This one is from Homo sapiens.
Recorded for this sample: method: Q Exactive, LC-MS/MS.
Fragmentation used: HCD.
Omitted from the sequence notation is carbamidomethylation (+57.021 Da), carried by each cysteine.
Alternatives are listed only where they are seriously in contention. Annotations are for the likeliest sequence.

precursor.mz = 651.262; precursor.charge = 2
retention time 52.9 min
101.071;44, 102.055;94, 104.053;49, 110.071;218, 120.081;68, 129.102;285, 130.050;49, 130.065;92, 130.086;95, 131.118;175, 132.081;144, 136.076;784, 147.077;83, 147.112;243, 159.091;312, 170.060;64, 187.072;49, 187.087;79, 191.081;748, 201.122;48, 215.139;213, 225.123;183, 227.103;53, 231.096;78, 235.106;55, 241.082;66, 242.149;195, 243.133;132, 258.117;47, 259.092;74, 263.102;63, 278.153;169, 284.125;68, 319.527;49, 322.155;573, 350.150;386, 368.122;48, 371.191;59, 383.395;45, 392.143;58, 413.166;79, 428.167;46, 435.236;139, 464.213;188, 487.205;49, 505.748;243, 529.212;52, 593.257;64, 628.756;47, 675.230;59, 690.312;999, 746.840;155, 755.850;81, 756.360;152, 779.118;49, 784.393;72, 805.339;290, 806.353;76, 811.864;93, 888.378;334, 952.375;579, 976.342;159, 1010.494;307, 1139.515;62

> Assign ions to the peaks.
102.055 imm. E; 104.053 imm. M; 129.102 y1-H2O; 130.086 y1-NH3; 136.076 imm. Y; 147.112 y1; 159.091 imm. W; 187.072 internal EG; 227.103 internal PE; 278.153 y2; 284.125 internal PEG; 322.155 a2; 350.150 b2; 413.166 internal PEGE; 464.213 y4; 593.257 y5; 690.312 y6; 805.339 y7; 888.378 y8-CH4SO; 952.375 y8

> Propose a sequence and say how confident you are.
YWM(ox)DPEGEMK
Conf.: confident, 99%